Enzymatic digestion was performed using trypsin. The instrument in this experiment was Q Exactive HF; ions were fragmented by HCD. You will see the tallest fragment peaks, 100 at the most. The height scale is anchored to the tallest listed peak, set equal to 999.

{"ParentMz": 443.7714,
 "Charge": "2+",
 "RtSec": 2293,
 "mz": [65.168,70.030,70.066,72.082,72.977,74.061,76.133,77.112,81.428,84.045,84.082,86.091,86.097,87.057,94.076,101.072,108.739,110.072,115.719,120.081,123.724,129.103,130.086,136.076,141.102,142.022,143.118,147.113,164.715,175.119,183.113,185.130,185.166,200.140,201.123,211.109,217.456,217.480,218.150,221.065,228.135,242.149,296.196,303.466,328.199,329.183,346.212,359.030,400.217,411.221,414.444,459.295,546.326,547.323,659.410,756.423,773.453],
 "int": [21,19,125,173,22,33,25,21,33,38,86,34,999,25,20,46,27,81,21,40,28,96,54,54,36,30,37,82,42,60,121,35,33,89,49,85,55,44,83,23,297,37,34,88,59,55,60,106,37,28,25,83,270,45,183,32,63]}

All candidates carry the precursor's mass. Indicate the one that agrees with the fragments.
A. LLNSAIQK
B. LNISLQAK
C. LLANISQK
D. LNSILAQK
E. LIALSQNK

It's B: LNISLQAK. Matched b and y ion counts: 4 for A, 8 for B, 2 for C, 6 for D and 2 for E.

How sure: 99%
Ions assigned: Q-NH3 immonium at 84.05; K-NH3 immonium at 84.08; L/I immonium at 86.10; N immonium at 87.06; Q immonium at 101.07; y1-H2O+ at 129.10; y1-NH3+ at 130.09; y1+ at 147.11; a2+ at 200.14; y2-NH3+ at 201.12; b2-NH3+ at 211.11; y2+ at 218.15; b2+ at 228.14; int LQ at 242.15; y3-H2O+ at 328.20; y3-NH3+ at 329.18; y3+ at 346.21; int SLQA at 400.22; b4-NH3+ at 411.22; y4+ at 459.30; y5+ at 546.33; y6+ at 659.41; y7-NH3+ at 756.42; y7+ at 773.45